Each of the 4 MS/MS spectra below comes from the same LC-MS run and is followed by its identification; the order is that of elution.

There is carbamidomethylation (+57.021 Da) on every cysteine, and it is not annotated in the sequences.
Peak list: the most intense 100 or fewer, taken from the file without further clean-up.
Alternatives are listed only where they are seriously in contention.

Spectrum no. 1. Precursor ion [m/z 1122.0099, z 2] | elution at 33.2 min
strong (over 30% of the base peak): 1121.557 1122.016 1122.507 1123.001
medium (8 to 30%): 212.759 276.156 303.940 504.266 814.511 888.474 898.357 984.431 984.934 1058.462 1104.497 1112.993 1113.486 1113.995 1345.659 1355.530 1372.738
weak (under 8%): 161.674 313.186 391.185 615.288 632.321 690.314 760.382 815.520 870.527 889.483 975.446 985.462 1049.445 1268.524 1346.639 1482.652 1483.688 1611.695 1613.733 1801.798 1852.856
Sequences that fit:
  LAQESTMDVENDKQQLDEK with a sodium ion in place of a proton (+21.982 Da); the site is not settled - 90%
Measured neutral mass: 2242.005 Da
Fragment ions:
* 276.156 = y2
* 391.185 = y3
* 504.266 = y4
* 632.321 = y5
* 760.382 = y6
* 888.474 = y7
* 1345.659 = y11
* 1482.652 = y12
* 1613.733 = y13
* 1801.798 = y15
* 313.186 = b3
* 898.357 = b8
* 1355.530 = b12
* 1611.695 = b14
* 1852.856 = b16
* 984.431 = b17²⁺
* 615.288 = y5-NH3
* 975.446 = b17-H2O²⁺
* 1112.993 = prec-H2O²⁺
* 1113.486 = prec-NH3²⁺
* 889.483 = y7 M+1
* 984.934 = b17²⁺ M+1
* 1113.995 = prec-NH3²⁺ M+1

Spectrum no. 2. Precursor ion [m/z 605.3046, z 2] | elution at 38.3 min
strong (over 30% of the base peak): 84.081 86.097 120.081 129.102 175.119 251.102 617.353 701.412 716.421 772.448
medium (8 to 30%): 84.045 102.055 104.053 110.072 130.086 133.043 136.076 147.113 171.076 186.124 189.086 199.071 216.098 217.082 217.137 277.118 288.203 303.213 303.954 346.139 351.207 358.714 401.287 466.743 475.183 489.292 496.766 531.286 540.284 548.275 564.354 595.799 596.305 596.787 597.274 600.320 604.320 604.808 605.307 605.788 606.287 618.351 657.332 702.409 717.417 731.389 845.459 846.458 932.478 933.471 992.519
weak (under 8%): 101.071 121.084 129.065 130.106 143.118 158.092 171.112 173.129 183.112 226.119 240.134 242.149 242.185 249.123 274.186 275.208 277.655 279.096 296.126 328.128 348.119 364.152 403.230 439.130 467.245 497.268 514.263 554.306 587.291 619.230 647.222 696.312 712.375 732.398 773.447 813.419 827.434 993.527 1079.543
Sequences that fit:
  ESFEVQWKR picked at isotope +1 - 99%
Formula: C55H81N15O16 | Theoretical neutral mass: 1207.5986 Da | Measured neutral mass: 1208.595 Da (M+1 peak) | Order taken from the database: none
Fragment ions:
* 175.119 = y1
* 303.213 = y2
* 489.292 = y3
* 617.353 = y4
* 716.421 = y5
* 358.714 = y5²⁺
* 845.459 = y6
* 992.519 = y7
* 496.766 = y7²⁺
* 1079.543 = y8
* 540.284 = y8²⁺
* 217.082 = b2
* 364.152 = b3
* 158.092 = y1-NH3
* 600.320 = y4-NH3
* 531.286 = y8-H2O²⁺
* 199.071 = b2-H2O
* 346.139 = b3-H2O
* 475.183 = b4-H2O
* 102.055 = a1
* 189.086 = a2
* 595.799 = prec-H2O²⁺
* 604.808 = prec²⁺
* 84.045 = immonium E-H2O
* 84.081 = immonium K-NH3
* 101.071 = immonium Q
* 120.081 = immonium F
* 121.084 = immonium F M+1
* 497.268 = y7²⁺ M+1
* 596.305 = prec-H2O²⁺ M+1
* 605.307 = prec²⁺ M+1
* 618.351 = y4 M+1
* 846.458 = y6 M+1
* 993.527 = y7 M+1

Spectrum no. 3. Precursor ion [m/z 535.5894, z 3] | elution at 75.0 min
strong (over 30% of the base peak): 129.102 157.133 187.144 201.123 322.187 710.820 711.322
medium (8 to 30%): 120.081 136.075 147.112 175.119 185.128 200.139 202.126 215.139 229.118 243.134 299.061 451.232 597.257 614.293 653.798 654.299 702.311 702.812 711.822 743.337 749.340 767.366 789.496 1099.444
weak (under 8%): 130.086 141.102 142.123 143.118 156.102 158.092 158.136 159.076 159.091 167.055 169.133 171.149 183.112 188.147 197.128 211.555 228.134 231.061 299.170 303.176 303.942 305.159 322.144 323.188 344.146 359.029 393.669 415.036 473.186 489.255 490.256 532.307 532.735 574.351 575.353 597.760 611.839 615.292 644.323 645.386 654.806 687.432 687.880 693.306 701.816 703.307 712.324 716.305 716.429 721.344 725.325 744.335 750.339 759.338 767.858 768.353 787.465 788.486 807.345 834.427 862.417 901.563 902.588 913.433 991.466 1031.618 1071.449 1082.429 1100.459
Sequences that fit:
  ALNLEEGIEYEFR with a sodium ion in place of a proton (+21.982 Da); the site is not settled - 90%
Measured neutral mass: 1603.746 Da
Fragment ions:
* 175.119 = y1
* 322.187 = y2
* 451.232 = y3
* 614.293 = y4
* 743.337 = y5
* 913.433 = y7
* 532.735 = y8²⁺
* 597.257 = y9²⁺
* 653.798 = y10²⁺
* 710.820 = y11²⁺
* 767.366 = y12²⁺
* 185.128 = b2
* 299.170 = b3
* 749.340 = b7
* 862.417 = b8
* 991.466 = b9
* 158.092 = y1-NH3
* 305.159 = y2-NH3
* 725.325 = y5-H2O
* 701.816 = y11-H2O²⁺
* 702.311 = y11-NH3²⁺
* 157.133 = a2
* 721.344 = a7
* 834.427 = a8
* 200.139 = internal-LN-CO
* 215.139 = internal-LE-CO
* 228.134 = internal-LN
* 243.134 = internal-LE
* 120.081 = immonium F
* 136.075 = immonium Y
* 158.136 = a2 M+1
* 323.188 = y2 M+1
* 597.760 = y9²⁺ M+1
* 615.292 = y4 M+1
* 654.299 = y10²⁺ M+1
* 654.806 = y10²⁺ M+2
* 702.812 = y11-NH3²⁺ M+1
* 711.322 = y11²⁺ M+1
* 711.822 = y11²⁺ M+2
* 712.324 = y11²⁺ M+3
* 744.335 = y5 M+1
* 750.339 = b7 M+1

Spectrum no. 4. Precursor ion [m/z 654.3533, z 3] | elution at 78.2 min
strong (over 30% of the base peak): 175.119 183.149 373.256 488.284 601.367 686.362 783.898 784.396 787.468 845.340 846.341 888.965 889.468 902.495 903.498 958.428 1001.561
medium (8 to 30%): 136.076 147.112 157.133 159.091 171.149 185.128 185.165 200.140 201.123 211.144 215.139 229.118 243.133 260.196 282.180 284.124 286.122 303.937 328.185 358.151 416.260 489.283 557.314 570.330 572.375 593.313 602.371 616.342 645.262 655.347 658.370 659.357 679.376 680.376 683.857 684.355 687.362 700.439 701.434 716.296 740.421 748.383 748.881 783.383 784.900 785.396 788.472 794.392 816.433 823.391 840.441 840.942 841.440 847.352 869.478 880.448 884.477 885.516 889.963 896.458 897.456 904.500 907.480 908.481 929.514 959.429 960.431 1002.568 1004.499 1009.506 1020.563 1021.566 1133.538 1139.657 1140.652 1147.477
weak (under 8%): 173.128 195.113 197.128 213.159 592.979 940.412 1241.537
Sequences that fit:
  IAPLAEGALPYNLAELQR + a sodium ion in place of a proton (+21.982 Da) (site open) - 90%
Measured neutral mass: 1960.038 Da
Fragment ions:
* 175.119 = y1
* 416.260 = y3
* 616.342 = y5
* 748.383 = y13²⁺
* 783.898 = y14²⁺
* 840.441 = y15²⁺
* 888.965 = y16²⁺
* 592.979 = y16³⁺
* 185.128 = b2
* 282.180 = b3
* 880.448 = y16-NH3²⁺
* 157.133 = a2
* 136.076 = immonium Y
* 593.313 = y16³⁺ M+1
* 748.881 = y13²⁺ M+1
* 784.396 = y14²⁺ M+1
* 784.900 = y14²⁺ M+2
* 785.396 = y14²⁺ M+3
* 840.942 = y15²⁺ M+1
* 841.440 = y15²⁺ M+2
* 889.468 = y16²⁺ M+1
* 889.963 = y16²⁺ M+2

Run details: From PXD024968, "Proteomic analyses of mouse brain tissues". Source species: Mus musculus. Enzyme used for proteolysis: trypsin. Instrument: Q Exactive HF (fragmentation by HCD).